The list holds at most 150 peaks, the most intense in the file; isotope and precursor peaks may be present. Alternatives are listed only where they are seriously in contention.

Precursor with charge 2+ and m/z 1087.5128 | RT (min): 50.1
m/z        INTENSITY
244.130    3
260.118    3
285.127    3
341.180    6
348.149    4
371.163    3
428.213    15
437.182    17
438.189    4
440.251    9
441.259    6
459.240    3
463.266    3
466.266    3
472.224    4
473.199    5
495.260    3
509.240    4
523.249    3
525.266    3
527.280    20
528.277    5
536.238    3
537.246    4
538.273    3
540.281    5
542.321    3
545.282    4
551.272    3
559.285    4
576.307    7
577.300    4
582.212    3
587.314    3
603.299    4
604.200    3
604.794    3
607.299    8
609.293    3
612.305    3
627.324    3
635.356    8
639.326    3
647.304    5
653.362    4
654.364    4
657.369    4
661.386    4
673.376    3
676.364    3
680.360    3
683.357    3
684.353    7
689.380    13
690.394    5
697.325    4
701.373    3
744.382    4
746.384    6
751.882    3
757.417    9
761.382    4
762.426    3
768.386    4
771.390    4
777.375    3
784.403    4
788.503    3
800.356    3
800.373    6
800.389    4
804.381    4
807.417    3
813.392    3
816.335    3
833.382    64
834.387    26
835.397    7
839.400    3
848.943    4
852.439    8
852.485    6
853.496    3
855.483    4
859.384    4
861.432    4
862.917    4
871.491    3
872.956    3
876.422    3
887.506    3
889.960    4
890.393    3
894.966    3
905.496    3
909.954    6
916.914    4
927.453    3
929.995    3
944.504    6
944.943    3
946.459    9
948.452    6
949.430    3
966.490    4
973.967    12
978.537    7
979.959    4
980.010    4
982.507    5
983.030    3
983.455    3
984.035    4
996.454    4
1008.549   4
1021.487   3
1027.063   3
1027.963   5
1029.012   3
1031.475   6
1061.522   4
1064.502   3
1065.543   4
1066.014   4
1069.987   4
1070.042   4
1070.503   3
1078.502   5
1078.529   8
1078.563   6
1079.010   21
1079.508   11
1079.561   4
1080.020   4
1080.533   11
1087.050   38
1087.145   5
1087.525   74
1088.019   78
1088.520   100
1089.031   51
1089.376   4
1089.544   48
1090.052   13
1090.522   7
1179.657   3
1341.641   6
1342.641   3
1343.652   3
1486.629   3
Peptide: LVFSEIYM(ox)NDLPEAVM(ox)DR, fairly high, 90%
Modifications: oxidation on M8 and oxidation on M16 | Calculated monoisotopic mass: 2173.0071 Da | Neutral mass: 2173.011 Da | Stretches of unproven order: L1-E5, M8-D10, P12-V15, M16-R18
Peak identities: 437.18 y3+, 438.19 y3+ iso1, 576.31 b5+, 689.38 b6+, 833.38 y7+, 834.39 y7+ iso1, 835.40 y7+ iso2, 852.44 b7+, 946.46 y8+, 1078.50 precursor-H2O++, 1079.01 precursor-NH3++, 1079.51 precursor-NH3++ iso1, 1341.64 b11+, 1342.64 b11+ iso1, 1343.65 b11+ iso2

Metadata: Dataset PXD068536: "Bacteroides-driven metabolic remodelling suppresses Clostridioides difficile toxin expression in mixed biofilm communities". Species: Phocaeicola dorei CL02T00C15. Recorded for this sample: strain: CL02T00C15; medium: SAB+ broth. The protein sample was treated with trypsin for digestion. The mass spectrometer was timsTOF Pro.